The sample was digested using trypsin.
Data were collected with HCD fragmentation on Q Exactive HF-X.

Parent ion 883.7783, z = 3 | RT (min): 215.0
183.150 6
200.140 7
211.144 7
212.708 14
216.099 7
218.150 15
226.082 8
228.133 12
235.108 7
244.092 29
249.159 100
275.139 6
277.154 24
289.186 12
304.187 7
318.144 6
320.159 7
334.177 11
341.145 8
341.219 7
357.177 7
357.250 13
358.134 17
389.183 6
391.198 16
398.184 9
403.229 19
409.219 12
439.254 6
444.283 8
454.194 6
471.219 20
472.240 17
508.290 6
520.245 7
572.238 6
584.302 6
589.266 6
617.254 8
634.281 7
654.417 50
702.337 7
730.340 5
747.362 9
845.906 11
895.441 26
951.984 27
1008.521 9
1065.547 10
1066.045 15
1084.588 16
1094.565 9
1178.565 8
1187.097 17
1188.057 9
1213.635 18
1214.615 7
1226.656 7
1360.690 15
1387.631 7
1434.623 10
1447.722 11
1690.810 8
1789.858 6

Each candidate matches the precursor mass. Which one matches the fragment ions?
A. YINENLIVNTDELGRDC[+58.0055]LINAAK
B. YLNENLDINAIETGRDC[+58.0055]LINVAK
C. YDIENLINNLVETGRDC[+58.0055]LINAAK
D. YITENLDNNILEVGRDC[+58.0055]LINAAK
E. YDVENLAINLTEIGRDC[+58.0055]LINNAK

(A)

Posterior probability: 0.99
Ions assigned: [(200.14, "y2-H2O"), (216.10, "int NT"), (218.15, "y2"), (226.08, "int NE-H2O"), (228.13, "int IN"), (244.09, "int NE"), (249.16, "a2"), (277.15, "b2"), (289.19, "y3"), (341.22, "int NLI"), (357.18, "int INE"), (358.13, "int NEN"), (391.20, "b3"), (403.23, "y4"), (471.22, "int INEN"), (520.25, "b4"), (617.25, "b5-NH3"), (634.28, "b5"), (730.34, "b6-NH3"), (747.36, "b6"), (845.91, "y15 2+"), (895.44, "y16 2+"), (951.98, "y17 2+"), (1008.52, "y18 2+"), (1065.55, "y19 2+"), (1066.05, "y19 2+ 13C"), (1178.57, "y21-NH3 2+"), (1187.10, "y21 2+"), (1213.64, "y11-H2O"), (1214.62, "y11-NH3"), (1360.69, "y12"), (1690.81, "y15"), (1789.86, "y16")]